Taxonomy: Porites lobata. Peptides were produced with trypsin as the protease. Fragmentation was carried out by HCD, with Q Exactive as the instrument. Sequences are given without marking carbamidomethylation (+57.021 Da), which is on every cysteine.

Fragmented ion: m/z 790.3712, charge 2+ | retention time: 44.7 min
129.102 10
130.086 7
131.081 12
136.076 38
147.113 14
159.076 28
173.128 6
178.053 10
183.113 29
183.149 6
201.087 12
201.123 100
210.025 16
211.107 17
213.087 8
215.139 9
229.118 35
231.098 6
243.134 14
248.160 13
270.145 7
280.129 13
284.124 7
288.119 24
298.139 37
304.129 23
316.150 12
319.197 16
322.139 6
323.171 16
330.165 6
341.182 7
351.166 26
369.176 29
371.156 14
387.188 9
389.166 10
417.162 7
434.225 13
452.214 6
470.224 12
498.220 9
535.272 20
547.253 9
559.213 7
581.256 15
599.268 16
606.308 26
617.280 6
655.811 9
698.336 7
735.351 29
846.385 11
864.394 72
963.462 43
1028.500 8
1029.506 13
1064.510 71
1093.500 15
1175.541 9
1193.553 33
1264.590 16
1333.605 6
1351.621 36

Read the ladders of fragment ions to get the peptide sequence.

The precursor is at m/z 790.3712, its charge is 2+, and its neutral mass is 1578.728 Da.

Take water plus a proton (19.018) as the start and read the y series from the C-terminus:
y1 147.113: +128.095 = K
y2 248.160: +101.047 = T
y3 319.197: +71.037 = A
y4 434.225: +115.028 = D
y5 535.272: +101.047 = T
y6 606.308: +71.036 = A
y7 735.351: +129.043 = E
y8 864.394: +129.043 = E
y9 963.462: +99.068 = V
y10 1064.510: +101.048 = T
y11 1193.553: +129.043 = E
y12 1264.590: +71.037 = A
y13 1351.621: +87.031 = S
What is left from the last y ion to MH+: 228.11 = a gap, perhaps D + L/I, or E + V

b series from the N-terminal end, starting value H+ (1.007):
b2 229.118: +228.111 = a gap, perhaps D + L/I, or E + V, or M + P
b3 316.150: +87.032 = S
b4 387.188: +71.038 = A
b6 617.280: +230.092 = a gap, perhaps E + T, or M + V

What the steps support is (228.111 Da)SAETVEEATDATK; they leave the rest open.

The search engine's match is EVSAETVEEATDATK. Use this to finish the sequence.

Gap 228.111 -> EV (228.111)
Calculated mass 1578.726 Da; observed 1578.728 Da.

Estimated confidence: 99%
Annotation: y1-H2O (129.10), y1-NH3 (130.09), int(SA-CO) (131.08), y1 (147.11), int(SA) (159.08), int(AE) (201.09), a2 (201.12), b2-H2O (211.11), int(ET-H2O) (213.09), b2 (229.12), int(ET) (231.10), y2 (248.16), int(SAE) (288.12), b3-H2O (298.14), b3 (316.15), y3 (319.20), int(ETV) (330.17), b4-H2O (369.18), b4 (387.19), int(SAET) (389.17), int(EATD) (417.16), y4 (434.23), b5-H2O (498.22), y5 (535.27), b6-H2O (599.27), y6 (606.31), b6 (617.28), b7-H2O (698.34), y7 (735.35), y8-H2O (846.39), y8 (864.39), y9 (963.46), y10 (1064.51), y11-H2O (1175.54), y11 (1193.55), y12 (1264.59), y13-H2O (1333.61), y13 (1351.62)